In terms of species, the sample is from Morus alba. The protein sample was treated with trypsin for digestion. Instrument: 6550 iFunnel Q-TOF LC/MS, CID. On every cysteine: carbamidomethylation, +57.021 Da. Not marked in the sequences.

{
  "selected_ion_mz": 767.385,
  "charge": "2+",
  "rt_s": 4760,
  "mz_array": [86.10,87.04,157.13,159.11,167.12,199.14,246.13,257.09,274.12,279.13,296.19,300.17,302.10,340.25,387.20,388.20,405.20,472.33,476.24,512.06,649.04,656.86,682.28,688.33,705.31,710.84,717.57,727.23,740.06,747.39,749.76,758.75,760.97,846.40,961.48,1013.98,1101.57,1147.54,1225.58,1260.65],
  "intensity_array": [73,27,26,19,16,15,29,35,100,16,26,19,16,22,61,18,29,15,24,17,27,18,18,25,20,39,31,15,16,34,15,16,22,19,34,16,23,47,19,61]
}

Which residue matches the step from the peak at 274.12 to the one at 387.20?
gap=113.08; residue=leucine or isoleucine (L/I); residue mass=113.08

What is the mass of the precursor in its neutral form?
The m/z less the proton mass (1.00728), all multiplied by 2, is 1532.755 Da.

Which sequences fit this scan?
ICLWDVSALAEEK [99%]

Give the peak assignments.
405.20 -> y3, 476.24 -> y4, 747.39 -> y7, 961.48 -> y9, 1260.65 -> y11, 710.84 -> y12++, 274.12 -> b2, 387.20 -> b3, 246.13 -> a2, 300.17 -> int. LW, 86.10 -> imm. L/I

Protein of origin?
WD-40 repeat-containing protein MSI3 (L484_008382, W9RXI4, Morus notabilis), residues 189 to 201.

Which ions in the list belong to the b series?
b2 and b3.

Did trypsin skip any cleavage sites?
Missed cleavages: none.

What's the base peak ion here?
The signal at m/z 274.12 is annotated b2: the first 2 residues (IC), charge 1+.